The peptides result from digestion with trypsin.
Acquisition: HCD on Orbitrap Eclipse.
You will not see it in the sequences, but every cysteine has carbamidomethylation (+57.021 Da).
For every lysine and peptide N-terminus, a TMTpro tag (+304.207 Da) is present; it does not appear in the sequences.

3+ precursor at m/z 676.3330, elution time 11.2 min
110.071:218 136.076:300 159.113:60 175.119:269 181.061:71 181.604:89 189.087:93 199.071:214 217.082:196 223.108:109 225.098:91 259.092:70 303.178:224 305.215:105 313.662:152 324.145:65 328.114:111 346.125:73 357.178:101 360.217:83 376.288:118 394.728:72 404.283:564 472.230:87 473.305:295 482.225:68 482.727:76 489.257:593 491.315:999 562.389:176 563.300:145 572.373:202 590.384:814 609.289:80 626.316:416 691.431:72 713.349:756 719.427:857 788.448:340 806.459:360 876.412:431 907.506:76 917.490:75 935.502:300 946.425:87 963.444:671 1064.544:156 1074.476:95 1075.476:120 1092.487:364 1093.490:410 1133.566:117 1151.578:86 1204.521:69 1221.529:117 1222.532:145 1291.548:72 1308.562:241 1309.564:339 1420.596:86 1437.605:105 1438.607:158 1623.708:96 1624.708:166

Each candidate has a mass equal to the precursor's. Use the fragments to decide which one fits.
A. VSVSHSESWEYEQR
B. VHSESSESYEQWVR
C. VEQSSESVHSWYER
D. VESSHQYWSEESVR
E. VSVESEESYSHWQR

VSVESEESYSHWQR (E). Matching b and y ions: 7 for A, 3 for B, 3 for C, 3 for D and 23 for E.

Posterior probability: 99%
Identified fragments:
mz,ion
175.119,y1
303.178,y2
489.257,y3
626.316,y4
313.662,y4(2+)
713.349,y5
357.178,y5(2+)
876.412,y6
963.444,y7
482.225,y7(2+)
1092.487,y8
1221.529,y9
1308.562,y10
1437.605,y11
1623.708,y13
404.283,b1
491.315,b2
590.384,b3
719.427,b4
806.459,b5
935.502,b6
1064.544,b7
1151.578,b8
472.230,y3-NH3
609.289,y4-NH3
946.425,y7-NH3
1074.476,y8-H2O
473.305,b2-H2O
572.373,b3-H2O
788.448,b5-H2O
917.490,b6-H2O
1133.566,b8-H2O
376.288,a1
562.389,a3
691.431,a4
907.506,a6
189.087,internal ES-CO
199.071,internal ES-H2O
217.082,internal ES
225.098,internal SH
259.092,internal EE
324.145,internal HW
328.114,internal ESE-H2O
346.125,internal ESE
110.071,Imm-H
136.076,Imm-Y
305.215,cleaved tag
482.727,y7(2+) 13C
1075.476,y8-H2O 13C
1093.490,y8 13C
1222.532,y9 13C
1309.564,y10 13C
1438.607,y11 13C
1624.708,y13 13C